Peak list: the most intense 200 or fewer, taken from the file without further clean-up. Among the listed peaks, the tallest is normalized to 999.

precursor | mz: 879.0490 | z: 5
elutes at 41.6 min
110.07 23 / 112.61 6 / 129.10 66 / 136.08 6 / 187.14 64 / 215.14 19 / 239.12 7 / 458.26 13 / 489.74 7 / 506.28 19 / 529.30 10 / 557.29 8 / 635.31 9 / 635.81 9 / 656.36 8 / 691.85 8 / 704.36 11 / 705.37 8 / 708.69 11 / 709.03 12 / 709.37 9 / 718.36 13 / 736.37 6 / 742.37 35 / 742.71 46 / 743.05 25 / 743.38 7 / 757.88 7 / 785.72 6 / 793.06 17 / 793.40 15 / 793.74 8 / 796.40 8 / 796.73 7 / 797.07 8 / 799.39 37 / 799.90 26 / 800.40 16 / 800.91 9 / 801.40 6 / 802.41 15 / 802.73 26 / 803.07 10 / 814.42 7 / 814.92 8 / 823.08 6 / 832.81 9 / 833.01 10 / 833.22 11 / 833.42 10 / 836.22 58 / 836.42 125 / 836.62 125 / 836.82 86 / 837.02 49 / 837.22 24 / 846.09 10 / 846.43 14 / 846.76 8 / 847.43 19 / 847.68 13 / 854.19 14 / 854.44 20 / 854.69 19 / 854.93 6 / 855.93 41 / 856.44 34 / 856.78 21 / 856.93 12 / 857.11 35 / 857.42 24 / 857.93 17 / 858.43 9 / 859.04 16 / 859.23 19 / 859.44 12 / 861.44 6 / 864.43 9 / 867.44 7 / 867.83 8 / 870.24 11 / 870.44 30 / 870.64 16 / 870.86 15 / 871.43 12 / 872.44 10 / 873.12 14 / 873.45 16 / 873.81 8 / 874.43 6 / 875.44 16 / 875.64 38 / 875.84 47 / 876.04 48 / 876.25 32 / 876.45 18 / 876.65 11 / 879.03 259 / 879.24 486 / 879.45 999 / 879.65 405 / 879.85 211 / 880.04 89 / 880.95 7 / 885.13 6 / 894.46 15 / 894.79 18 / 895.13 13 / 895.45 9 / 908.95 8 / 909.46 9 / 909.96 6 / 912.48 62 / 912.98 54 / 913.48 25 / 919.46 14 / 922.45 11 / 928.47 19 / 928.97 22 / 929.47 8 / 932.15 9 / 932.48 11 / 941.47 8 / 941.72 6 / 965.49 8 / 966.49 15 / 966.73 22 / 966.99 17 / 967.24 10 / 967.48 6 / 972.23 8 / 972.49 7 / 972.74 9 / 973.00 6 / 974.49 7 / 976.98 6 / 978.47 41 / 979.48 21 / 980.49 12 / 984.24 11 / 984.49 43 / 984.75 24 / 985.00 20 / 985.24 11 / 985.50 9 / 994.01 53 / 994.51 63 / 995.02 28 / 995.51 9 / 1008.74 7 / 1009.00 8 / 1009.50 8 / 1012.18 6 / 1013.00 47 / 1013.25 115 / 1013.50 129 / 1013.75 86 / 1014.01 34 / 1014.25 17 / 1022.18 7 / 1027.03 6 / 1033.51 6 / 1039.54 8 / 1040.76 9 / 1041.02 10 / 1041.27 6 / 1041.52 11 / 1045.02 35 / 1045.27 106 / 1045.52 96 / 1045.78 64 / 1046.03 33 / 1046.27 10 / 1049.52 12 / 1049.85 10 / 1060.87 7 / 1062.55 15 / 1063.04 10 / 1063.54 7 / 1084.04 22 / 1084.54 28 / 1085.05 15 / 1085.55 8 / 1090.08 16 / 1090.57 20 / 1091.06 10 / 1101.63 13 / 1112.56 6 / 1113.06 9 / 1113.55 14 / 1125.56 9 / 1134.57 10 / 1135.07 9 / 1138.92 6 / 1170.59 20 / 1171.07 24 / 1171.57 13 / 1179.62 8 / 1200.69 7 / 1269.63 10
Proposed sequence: TLKDATNEAIRDWINNPVDTHYIIGSAIGPHPYPDMVTR (fairly confident, 90%)
Modifications: none; Elemental formula: C195H300N54O60S; Calculated mass: 4390.1805 Da; Error: +6.4 ppm; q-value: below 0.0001; From protein: Tryptophan synthase beta chain (trpB, F0RA55); Order not fixed by the main ion series: T1-L2, K3-D4, T6-W13, G25-A27, G29-H31, P32-Y33, P34-D35, M36-R39
Fragment ions:
mz,ion
110.07,Imm-H
136.08,Imm-Y
187.14,a2
215.14,b2
458.26,b4
489.74,y8^2+
506.28,y4
529.30,b5
635.31,y11^2+
635.81,y11^2+ iso1
691.85,y12^2+
708.69,y19^3+
709.03,y19^3+ iso1
709.37,y19^3+ iso2
718.36,y6
742.37,y20^3+
742.71,y20^3+ iso1
743.05,y20^3+ iso2
743.38,y20^3+ iso3
757.88,b13^2+
799.39,y15^2+
799.90,y15^2+ iso1
800.40,y15^2+ iso2
802.41,b21^3+
814.42,b14^2+
814.92,b14^2+ iso1
836.22,y37^5+
836.42,y37^5+ iso1
836.62,y37^5+ iso2
836.82,y37^5+ iso3
846.09,y23^3+
846.43,y23^3+ iso1
846.76,y23^3+ iso2
847.43,y16-NH3^2+
855.93,y16^2+
856.44,y16^2+ iso1
856.93,y16^2+ iso2
875.44,prec-H2O^5+
875.64,prec-NH3^5+
875.84,prec-NH3^5+ iso1
876.04,prec-NH3^5+ iso2
876.25,prec-NH3^5+ iso3
894.46,b23^3+
894.79,b23^3+ iso1
895.13,b23^3+ iso2
912.48,y17^2+
919.46,b16-H2O^2+
928.47,b16^2+
928.97,b16^2+ iso1
929.47,b16^2+ iso2
932.15,b24^3+
932.48,b24^3+ iso1
976.98,b17^2+
978.47,y8
979.48,y8 iso1
980.49,y8 iso2
994.01,y18^2+
994.51,y18^2+ iso1
995.02,y18^2+ iso2
995.51,y18^2+ iso3
1039.54,b10-H2O
1062.55,y19^2+
1063.04,y19^2+ iso1
1063.54,y19^2+ iso2
1084.04,b19^2+
1084.54,b19^2+ iso1
1125.56,b20-H2O^2+
1134.57,b20^2+
1135.07,b20^2+ iso1
1170.59,y21^2+
1269.63,y11

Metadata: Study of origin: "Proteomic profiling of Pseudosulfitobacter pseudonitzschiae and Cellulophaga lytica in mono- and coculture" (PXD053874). The study's record names Cellulophaga lytica and Pseudosulfitobacter pseudonitzschiae. Recorded for this sample: material: cells from agar colonies; medium: RMAR agar (1.2% agar). enzyme=trypsin. Instrument: Orbitrap Exploris 480, HCD.